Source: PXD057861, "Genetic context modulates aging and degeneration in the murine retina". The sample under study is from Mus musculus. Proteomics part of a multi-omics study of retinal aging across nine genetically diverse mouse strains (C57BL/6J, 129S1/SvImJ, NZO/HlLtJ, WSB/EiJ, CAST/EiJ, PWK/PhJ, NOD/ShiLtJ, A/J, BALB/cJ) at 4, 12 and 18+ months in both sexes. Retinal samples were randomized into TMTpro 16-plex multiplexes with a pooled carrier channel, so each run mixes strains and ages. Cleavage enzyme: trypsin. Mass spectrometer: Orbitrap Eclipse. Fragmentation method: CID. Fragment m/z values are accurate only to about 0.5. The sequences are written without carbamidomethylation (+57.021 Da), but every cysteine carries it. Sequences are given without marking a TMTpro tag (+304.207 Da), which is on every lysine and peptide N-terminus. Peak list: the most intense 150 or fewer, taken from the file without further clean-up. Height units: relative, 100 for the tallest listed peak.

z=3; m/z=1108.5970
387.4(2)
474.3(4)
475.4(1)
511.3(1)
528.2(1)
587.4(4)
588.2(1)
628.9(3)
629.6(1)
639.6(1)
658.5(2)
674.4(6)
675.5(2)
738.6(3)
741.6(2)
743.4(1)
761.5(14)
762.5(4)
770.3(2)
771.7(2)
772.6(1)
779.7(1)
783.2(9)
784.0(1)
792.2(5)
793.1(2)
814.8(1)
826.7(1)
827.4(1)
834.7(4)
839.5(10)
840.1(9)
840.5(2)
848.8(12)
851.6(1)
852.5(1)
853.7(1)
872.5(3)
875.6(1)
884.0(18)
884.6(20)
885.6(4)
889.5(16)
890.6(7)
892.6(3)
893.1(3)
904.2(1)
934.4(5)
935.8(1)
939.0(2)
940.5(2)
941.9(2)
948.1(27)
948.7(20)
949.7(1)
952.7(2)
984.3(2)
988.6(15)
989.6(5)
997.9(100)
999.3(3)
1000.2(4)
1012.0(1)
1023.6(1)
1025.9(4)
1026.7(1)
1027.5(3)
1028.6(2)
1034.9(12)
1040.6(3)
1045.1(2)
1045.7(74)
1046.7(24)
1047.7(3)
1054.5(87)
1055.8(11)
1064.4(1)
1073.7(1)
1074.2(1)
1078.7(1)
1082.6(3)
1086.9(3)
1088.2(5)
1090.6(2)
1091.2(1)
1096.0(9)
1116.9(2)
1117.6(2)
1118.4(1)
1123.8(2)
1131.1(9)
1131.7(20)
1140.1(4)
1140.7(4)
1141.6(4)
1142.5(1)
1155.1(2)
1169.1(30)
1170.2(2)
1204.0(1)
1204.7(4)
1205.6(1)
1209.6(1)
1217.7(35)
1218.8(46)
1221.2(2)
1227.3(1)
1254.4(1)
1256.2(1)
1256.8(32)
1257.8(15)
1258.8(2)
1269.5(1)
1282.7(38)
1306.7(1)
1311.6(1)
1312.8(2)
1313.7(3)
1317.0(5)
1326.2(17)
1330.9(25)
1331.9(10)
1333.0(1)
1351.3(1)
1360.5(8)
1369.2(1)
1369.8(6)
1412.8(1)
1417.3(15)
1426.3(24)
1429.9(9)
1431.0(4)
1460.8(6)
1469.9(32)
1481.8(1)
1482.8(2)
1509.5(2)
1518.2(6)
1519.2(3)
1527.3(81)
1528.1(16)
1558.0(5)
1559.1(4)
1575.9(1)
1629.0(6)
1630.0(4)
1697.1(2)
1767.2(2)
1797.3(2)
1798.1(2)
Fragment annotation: y3 +DPR 387.4, y4 +S 474.3, y5 +L 587.4, y6 +S 674.4, y7 +S 761.5, y8 +Q 889.5, y9 +V 988.6, y10 +G 1045.7, y12 +TA 1217.7, y13 +L 1330.9, y14 +V 1429.9, y15 +Q 1558.0, y16 +A 1629.0, y20++ 1034.9, b4 771.7, b5 +L 884.6, b9 1256.8, b12++ +PQT 792.2, b13++ +L 848.8, b14++ +A 884.0, b15++ +Q 948.1, b16++ +V 997.9, b17++ +L 1054.5, b20++ +TAG 1169.1, b22++ +VQ 1282.7, b23++ +S 1326.2, b27++ 1527.3, y8-NH3 872.5, y10-H2O 1027.5, y13-H2O 1312.8, y13-NH3 1313.7, b13-H2O++ 839.5, b18-H2O++ 1096.0, y4 iso1 475.4, y6 iso1 675.5, y7 iso1 762.5, b4 iso1 772.6, b5 iso1 885.6, y8 iso1 890.6, y9 iso1 989.6, y10 iso1 1046.7, b9 iso1 1257.8, y13 iso1 1331.9, y14 iso1 1431.0, y15 iso1 1559.1, y16 iso1 1630.0
Potential peptides: {"SHEILGISDPQTLAQVLTAGVQSSLSDPR": "99%"}
Mods: only the fixed ones
Chemical formula: C137[13C]7H240N38[15N]2O49
Theoretical neutral mass: 3322.7693 Da
Mass error: -0.1 ppm
Backbone bonds with an ion: 18 of 28
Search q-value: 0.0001
Species: Mus musculus
Observed mass: 3322.769 Da
Order not fixed by the main ion series: S1-I4, G6-D9, P10-T12, T18-A19, P28-R29